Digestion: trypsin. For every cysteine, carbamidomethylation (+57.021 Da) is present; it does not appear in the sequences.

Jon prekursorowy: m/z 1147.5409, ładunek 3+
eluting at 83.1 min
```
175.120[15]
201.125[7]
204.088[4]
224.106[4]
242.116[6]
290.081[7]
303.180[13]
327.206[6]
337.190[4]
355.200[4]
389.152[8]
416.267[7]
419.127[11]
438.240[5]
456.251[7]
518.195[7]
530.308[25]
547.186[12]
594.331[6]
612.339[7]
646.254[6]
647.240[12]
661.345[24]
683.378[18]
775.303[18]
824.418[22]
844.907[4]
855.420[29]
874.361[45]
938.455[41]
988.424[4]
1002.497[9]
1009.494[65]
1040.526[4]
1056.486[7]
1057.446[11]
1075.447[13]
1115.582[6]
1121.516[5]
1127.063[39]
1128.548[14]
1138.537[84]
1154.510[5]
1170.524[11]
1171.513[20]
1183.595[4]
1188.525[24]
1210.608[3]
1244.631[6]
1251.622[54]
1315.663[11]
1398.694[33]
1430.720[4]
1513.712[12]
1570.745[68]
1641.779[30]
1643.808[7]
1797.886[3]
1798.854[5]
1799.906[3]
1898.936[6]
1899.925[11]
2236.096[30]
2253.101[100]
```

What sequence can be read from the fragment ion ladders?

From precursor m/z 1147.5409 and charge 3+, the neutral mass comes to 3439.601 Da.

In the y series, reading runs from the C-terminus and begins at water plus a proton (19.018):
y1 175.120: +156.102 = R
y2 303.180: +128.060 = Q
y3 416.267: +113.087 = L/I
y4 530.308: +114.041 = N
y5 661.345: +131.037 = M
y6 824.418: +163.073 = Y
y7 938.455: +114.037 = N
y8 1009.494: +71.039 = A
y9 1138.537: +129.043 = E
y10 1251.622: +113.085 = L/I
y11 1398.694: +147.072 = F
y12 1513.712: +115.018 = D
y13 1570.745: +57.033 = G
y14 1641.779: +71.034 = A
y 1797.886: +156.107 = a gap (could be R, or G + V, in either order)
y 1898.936: +101.050 = T
Taking the last y ion from MH+ leaves 1541.67 = unidentified residues

The b ions, taken from the N-terminus, build up from a proton (1.007):
b 389.152: +388.145 = unidentified residues
b 518.195: +129.043 = E
b 647.240: +129.045 = E
b 775.303: +128.063 = Q
b 874.361: +99.058 = V
b 1075.447: +201.086 = a gap (could be N + S, in either order)
b 1188.525: +113.078 = L/I

b 1188.525 plus y 1898.936 differs from the neutral mass plus two protons by 354.15 = unidentified residues

What the steps support is [388.145 Da]EEQV[201.086 Da]L[354.15 Da]T[156.107 Da]AGDFLEANYMNLQR; they leave the rest open. Leu and Ile weigh the same, so both are written L.

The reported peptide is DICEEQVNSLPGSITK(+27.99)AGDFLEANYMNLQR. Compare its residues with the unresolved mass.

- DIC(+57.02): calculated 388.142, observed 388.145
- NS: calculated 201.075, observed 201.086
- PGSI: calculated 354.190, observed 354.15
- K(+27.99): calculated 156.090, observed 156.107
Calculated mass 3439.602 Da; observed 3439.601 Da.

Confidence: 0.90
Fragment assignments: 175.120: y1 | 201.125: a2 | 224.106: int(PGS-H2O) | 242.116: int(PGS) | 290.081: int(CE) | 303.180: y2 | 355.200: int(SLPG) | 389.152: b3 | 416.267: y3 | 419.127: int(CEE) | 456.251: int(PGSIT) | 518.195: b4 | 530.308: y4 | 547.186: int(CEEQ) | 612.339: int(PGSITK(+27.99)) | 647.240: b5 | 661.345: y5 | 775.303: b6 | 824.418: y6 | 874.361: b7 | 938.455: y7 | 988.424: b8 | 1009.494: y8 | 1057.446: b9-H2O | 1075.447: b9 | 1121.516: y9-NH3 | 1127.063: y20^2+ | 1138.537: y9 | 1170.524: b10-H2O | 1171.513: b10-NH3 | 1183.595: y21^2+ | 1188.525: b10 | 1251.622: y10 | 1398.694: y11 | 1513.712: y12 | 1570.745: y13 | 1641.779: y14 | 1797.886: y15 | 1898.936: y16 | 1899.925: y16 13C | 2236.096: y20-NH3 | 2253.101: y20